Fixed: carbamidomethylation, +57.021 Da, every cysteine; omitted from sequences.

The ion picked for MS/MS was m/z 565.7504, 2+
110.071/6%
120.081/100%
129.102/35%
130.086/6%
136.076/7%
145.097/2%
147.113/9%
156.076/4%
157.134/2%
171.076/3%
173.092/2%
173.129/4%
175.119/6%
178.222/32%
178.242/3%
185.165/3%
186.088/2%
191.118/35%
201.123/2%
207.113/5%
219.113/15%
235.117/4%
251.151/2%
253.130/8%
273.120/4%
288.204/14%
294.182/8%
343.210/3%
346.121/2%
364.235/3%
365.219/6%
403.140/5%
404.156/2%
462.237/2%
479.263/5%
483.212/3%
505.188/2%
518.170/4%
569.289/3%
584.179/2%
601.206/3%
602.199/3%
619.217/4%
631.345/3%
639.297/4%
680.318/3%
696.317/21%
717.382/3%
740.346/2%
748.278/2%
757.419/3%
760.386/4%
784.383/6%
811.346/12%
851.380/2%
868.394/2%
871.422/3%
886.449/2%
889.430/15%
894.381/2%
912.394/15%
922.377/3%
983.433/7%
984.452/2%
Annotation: 120.081 -> imm F; 129.102 -> y1-H2O; 130.086 -> y1-NH3; 145.097 -> internal AT-CO; 147.113 -> y1; 173.092 -> internal AT; 186.088 -> internal NA; 191.118 -> a2; 219.113 -> b2; 294.182 -> y2; 346.121 -> internal CNA; 365.219 -> y3; 403.140 -> internal GCNA; 462.237 -> y4-NH3; 479.263 -> y4; 483.212 -> y9-H2O^2; 639.297 -> y5; 696.317 -> y6; 748.278 -> b7-H2O; 811.346 -> y7; 894.381 -> y8-H2O; 912.394 -> y8; 983.433 -> y9
What it could be:
1) FATDGCNAFK 0.99
Modifications: only the fixed ones
Molecular formula: C49H71N13O16S
Calculated mass: 1129.4862 Da
Error: +0.0 ppm
Explained intensity: 61%
Cleavages seen: 9 of 9
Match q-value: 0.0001
Residues the ladder does not order: none

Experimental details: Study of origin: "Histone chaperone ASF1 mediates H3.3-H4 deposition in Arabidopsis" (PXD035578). Derived from Arabidopsis thaliana. The digesting enzyme was trypsin. Precursor fragmentation: HCD.